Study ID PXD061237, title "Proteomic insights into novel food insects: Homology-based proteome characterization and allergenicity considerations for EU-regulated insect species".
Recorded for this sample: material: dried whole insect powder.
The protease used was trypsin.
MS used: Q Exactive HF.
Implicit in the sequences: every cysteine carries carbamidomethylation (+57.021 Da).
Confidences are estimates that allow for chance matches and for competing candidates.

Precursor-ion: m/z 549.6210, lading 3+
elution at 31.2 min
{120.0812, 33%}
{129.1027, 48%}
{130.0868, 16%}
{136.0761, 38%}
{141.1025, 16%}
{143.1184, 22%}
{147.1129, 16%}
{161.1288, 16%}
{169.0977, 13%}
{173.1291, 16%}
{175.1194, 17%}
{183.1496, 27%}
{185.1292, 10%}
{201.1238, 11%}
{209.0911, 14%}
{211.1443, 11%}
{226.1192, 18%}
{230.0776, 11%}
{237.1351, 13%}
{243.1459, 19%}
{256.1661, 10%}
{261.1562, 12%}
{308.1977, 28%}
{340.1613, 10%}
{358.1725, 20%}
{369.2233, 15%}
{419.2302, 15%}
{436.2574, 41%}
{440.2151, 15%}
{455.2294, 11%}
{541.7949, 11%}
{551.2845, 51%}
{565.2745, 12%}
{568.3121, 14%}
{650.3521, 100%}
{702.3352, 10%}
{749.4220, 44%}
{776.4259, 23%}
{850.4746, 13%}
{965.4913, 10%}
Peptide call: no reliable match
Measured neutral mass: 1645.841 Da